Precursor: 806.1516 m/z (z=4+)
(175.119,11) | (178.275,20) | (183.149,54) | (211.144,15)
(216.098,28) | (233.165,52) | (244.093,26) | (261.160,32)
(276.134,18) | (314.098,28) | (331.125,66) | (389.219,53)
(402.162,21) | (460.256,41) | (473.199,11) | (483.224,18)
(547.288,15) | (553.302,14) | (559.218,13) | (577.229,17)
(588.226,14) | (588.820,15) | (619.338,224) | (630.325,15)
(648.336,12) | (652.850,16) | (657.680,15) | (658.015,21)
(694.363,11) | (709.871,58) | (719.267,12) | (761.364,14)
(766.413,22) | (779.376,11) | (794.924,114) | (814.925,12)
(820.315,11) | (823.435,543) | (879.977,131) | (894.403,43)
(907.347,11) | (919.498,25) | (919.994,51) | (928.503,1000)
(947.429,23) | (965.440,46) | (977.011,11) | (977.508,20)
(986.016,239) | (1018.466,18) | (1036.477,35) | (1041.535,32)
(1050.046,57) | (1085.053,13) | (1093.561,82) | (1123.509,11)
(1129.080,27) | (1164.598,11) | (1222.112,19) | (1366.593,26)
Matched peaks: y1 = 175.12; y10++ = 553.30; y11++ = 588.82; y12++ = 652.85; y13++ = 709.87; y14++ = 766.41; y15++ = 794.92; y16++ = 823.44; y17++ = 879.98; y18++ = 928.50; y18+++ = 619.34; y19++ = 986.02; y19+++ = 657.68; y20++ = 1050.05; y21++ = 1093.56; y22++ = 1129.08; y23++ = 1164.60; y24++ = 1222.11; b2 = 261.16; b3 = 389.22; b4 = 460.26; b5 = 547.29; b6 = 648.34; b7 = 779.38; b8 = 894.40; b9 = 965.44; b10 = 1036.48; b11 = 1123.51; b13 = 1366.59; y16-NH3++ = 814.93; y18-H2O++ = 919.50; y18-NH3++ = 919.99; y19-H2O++ = 977.01; y19-NH3++ = 977.51; y20-NH3++ = 1041.54; y21-NH3++ = 1085.05; b6-H2O = 630.33; b7-H2O = 761.36; b9-H2O = 947.43; b10-H2O = 1018.47; a2 = 233.17; PI-CO internal = 183.15; PI internal = 211.14; SQ internal = 216.10; QD internal = 244.09; FQ internal = 276.13; SQD internal = 331.13; ASQD internal = 402.16; y19+++ isotope = 658.02
Leading candidate: LFQASTMDAASQDPIGGLNQASGTSLSEIRR
Estimated confidence: secure
Calculated monoisotopic mass: 3220.5783 Da
Precursor error: -0.3 ppm
Matched intensity: 95%
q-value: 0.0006
Neutral mass: 3220.577 Da
Stretches of unproven order: L1-F2, S22-R30

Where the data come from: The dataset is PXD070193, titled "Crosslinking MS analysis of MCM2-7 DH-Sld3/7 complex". The specimen is from Saccharomyces cerevisiae. The sample: run type: fraction series; material: purified MCM2-7 double hexamer-Sld3/Sld7 protein complex; treatment: BS3 crosslinking; dose: 5 mM BS3; extract: tryptic peptides, size exclusion enriched crosslinked peptides; fraction: SEC fraction 7. For digestion, trypsin was used. The instrument was Orbitrap Fusion Lumos.